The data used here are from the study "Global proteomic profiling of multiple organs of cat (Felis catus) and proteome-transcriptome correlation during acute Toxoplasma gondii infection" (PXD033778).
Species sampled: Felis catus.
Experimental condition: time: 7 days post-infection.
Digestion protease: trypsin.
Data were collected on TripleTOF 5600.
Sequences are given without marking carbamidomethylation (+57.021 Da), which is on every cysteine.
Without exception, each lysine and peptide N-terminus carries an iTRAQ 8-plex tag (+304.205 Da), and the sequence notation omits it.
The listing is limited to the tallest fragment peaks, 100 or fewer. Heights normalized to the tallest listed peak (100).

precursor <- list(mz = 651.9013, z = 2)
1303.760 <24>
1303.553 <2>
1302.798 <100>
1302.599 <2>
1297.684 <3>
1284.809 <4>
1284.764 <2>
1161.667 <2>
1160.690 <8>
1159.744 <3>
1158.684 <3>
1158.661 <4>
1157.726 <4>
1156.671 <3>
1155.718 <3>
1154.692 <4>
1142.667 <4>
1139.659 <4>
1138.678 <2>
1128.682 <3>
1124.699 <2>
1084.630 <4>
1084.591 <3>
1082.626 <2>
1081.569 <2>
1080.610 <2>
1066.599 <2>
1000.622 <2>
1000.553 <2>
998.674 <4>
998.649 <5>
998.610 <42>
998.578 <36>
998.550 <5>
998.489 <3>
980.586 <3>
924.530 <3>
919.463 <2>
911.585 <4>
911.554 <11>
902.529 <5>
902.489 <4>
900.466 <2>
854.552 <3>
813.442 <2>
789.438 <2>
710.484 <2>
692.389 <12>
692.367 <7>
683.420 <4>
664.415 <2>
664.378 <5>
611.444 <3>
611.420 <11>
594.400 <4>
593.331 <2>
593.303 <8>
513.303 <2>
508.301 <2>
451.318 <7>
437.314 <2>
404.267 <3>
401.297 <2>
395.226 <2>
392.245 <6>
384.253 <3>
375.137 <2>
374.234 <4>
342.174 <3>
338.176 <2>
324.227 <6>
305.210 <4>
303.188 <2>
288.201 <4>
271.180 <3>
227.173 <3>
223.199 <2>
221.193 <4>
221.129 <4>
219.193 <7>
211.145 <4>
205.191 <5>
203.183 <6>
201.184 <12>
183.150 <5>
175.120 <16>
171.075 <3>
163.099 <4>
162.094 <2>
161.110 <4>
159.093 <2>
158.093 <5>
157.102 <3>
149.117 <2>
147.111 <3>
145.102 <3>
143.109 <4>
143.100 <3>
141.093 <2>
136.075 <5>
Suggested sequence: SGSGVPILLR - 0.99
Mods: only the fixed ones
Precursor error: -7.2 ppm
Intensity explained: 34%
Bonds covered: 9 of 9
Protein: Metallo-beta-lactamase domain-containing protein (ETHE1, A0ABI7Z1N7)
Protein positions: 17-26
Residues the ladder does not order: none
Peak annotations: {"p": 1302.80, "y1": 175.12, "b5": 692.39, "y5": 611.42, "y9": 911.55, "b1": 392.25, "b7": 902.53, "y1-NH3": 158.09, "intact tag": 305.21, "y2": 288.20, "y5-NH3": 594.40, "y7^2+": 384.25, "y8": 854.55, "y2-NH3": 271.18, "b9": 1128.68, "b6": 789.44, "b4": 593.33, "y6": 710.48, "a3": 508.30}